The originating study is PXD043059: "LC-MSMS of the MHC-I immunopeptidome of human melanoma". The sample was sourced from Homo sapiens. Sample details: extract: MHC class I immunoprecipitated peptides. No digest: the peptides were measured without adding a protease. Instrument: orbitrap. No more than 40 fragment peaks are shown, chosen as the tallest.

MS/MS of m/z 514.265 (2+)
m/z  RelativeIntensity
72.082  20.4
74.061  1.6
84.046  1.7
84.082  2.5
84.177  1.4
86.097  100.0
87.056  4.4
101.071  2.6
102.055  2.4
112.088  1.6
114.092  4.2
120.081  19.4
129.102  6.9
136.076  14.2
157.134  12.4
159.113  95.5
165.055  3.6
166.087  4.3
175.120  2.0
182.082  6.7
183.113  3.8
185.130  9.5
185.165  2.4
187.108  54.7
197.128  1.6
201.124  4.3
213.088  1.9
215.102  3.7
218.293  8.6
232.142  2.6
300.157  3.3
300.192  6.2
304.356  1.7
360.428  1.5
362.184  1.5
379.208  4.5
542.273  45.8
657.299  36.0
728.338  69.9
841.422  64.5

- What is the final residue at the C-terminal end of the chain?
  R, arginine.

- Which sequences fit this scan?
  1. SVIADYFGR, 0.99

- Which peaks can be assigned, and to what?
  imm L/I (86.097), a2 (159.113), y6 (728.338), y7 (841.422), b2 (187.108), y4 (542.273), y5 (657.299), imm V (72.082), imm F (120.081), imm Y (136.076), int. IA-CO (157.134), int. IA (185.130), b3 (300.192), y3 (379.208), int. IAD (300.157), y2 (232.142), y1 (175.120), imm R-NH3 (112.088), y3-NH3 (362.184)

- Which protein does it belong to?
  Vacuolar protein sorting-associated protein 11 homolog (VPS11, Q9H270), residues 896 to 904.